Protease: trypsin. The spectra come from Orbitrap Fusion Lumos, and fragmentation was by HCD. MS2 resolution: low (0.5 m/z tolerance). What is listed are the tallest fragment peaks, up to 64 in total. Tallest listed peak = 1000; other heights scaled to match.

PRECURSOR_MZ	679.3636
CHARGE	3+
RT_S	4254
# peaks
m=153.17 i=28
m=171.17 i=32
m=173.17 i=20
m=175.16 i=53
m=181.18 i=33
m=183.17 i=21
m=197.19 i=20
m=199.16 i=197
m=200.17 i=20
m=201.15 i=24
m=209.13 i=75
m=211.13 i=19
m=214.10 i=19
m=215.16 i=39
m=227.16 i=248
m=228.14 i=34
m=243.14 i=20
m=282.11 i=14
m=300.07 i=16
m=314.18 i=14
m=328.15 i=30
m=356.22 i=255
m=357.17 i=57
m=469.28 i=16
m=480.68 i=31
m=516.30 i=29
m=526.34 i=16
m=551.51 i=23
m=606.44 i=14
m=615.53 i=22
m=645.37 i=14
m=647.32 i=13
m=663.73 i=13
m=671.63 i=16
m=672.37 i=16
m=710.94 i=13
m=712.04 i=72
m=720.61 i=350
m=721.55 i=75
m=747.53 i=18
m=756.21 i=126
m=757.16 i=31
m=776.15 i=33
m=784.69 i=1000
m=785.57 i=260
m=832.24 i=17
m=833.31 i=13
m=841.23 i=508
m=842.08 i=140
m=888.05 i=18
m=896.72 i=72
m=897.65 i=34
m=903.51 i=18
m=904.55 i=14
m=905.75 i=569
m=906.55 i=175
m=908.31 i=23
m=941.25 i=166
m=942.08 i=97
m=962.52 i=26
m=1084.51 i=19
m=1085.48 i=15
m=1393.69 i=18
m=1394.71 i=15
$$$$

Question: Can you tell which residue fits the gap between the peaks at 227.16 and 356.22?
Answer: Between the peaks lies a gap of 129.06, matching glutamate (E), for which the residue mass is 129.04.

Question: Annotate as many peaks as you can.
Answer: 175.16 y1 | 199.16 a2 | 209.13 b2-H2O | 227.16 b2 | 328.15 a3 | 356.22 b3 | 357.17 b3 M+1 | 480.68 y12³⁺ | 516.30 y4 | 551.51 y9²⁺ | 615.53 y10²⁺ | 720.61 y12²⁺ | 756.21 y13²⁺ | 784.69 y14²⁺ | 841.23 y15²⁺ | 896.72 y16-H2O²⁺ | 905.75 y16²⁺ | 941.25 y17²⁺

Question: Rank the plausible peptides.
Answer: [Acetyl]-LAEIGAPIQGNREELVER
Probability: 0.85
Lower-ranked matches: none